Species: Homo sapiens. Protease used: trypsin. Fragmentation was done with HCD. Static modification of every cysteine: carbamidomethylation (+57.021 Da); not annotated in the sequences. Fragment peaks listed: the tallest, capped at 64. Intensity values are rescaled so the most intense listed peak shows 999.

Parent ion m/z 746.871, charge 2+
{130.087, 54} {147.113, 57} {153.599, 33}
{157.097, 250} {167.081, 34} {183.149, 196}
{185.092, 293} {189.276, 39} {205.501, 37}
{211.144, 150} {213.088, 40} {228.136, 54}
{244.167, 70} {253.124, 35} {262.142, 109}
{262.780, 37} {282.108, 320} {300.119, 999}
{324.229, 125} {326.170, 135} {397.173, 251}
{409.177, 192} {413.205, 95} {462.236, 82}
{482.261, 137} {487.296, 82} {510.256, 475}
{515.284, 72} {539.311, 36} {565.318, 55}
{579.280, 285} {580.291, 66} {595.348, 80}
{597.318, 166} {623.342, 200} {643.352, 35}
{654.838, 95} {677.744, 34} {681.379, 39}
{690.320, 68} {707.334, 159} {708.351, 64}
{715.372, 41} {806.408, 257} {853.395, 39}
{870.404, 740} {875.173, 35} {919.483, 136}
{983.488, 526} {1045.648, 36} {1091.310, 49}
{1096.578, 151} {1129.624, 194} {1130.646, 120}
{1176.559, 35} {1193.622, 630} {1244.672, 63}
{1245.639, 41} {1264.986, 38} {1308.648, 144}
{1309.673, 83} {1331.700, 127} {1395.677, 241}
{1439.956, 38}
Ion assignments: y1 +K = 147.113 | y2 +D = 262.142 | y3 +M[Oxidation] = 409.177 | y5 +GI = 579.280 | y6 +Q = 707.334 | y7 +Y = 870.404 | y8 +I = 983.488 | y9 +I = 1096.578 | y10 +P = 1193.622 | y10++ = 597.318 | y11 +D = 1308.648 | y11++ = 654.838 | y12 +S = 1395.677 | b2 +PS = 185.092 | b3 +D = 300.119 | b4 +P = 397.173 | b5 +I = 510.256 | b6 +I = 623.342 | y1-NH3 = 130.087 | y5-CH4SO = 515.284 | y6-NH3 = 690.320 | y7-CH4SO = 806.408 | y10-CH4SO = 1129.624 | y10-CH4SO++ = 565.318 | b2-H2O = 167.081 | b3-H2O = 282.108 | a2 = 157.097 | a5 = 482.261 | a6 = 595.348 | internal PI-CO = 183.149 | internal PI = 211.144 | internal DP = 213.088 | internal PII = 324.229 | internal DPI = 326.170 | internal SDPI = 413.205 | internal IYQG = 462.236 | internal PIIY = 487.296
Top hit: PSDPIIYQGIM[Oxidation]DK (confident, 99%)
Monoisotopic mass: 1491.7279 Da | Share of listed intensity explained: 85% | Protein match: Tenascin-X (TNXB, P22105) | Location: 1039-1051 | Precursor neutral mass: 1491.727 Da